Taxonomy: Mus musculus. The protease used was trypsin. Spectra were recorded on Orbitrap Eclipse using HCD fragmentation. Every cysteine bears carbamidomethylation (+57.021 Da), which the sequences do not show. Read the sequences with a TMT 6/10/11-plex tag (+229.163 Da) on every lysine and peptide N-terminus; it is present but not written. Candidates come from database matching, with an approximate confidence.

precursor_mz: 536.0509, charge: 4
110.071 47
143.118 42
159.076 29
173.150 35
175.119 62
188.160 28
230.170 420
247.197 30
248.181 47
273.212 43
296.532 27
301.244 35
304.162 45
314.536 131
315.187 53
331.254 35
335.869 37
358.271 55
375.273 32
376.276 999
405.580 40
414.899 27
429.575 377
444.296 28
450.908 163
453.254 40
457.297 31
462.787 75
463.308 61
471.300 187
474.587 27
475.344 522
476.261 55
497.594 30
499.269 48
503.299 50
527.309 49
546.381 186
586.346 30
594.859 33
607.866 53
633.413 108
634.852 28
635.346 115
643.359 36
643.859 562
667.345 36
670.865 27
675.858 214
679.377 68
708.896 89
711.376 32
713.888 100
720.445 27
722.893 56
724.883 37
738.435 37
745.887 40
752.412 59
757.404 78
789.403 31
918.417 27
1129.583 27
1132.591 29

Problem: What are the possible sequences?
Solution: RKM[Oxidation]DETDASSAVK
Est. probability: 99%
Other possibilities: none in contention

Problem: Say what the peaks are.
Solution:
- 376.276: y1 +K
- 475.344: y2 +V
- 546.381: y3 +A
- 633.413: y4 +S
- 720.445: y5 +S
- 503.299: b4²⁺
- 335.869: b4³⁺
- 675.858: b7²⁺ +ETD
- 450.908: b7³⁺
- 711.376: b8²⁺ +A
- 474.587: b8³⁺
- 667.345: b7-NH3²⁺
- 745.887: b9-H2O²⁺
- 789.403: b10-H2O²⁺
- 159.076: internal-AS
- 230.170: whole tag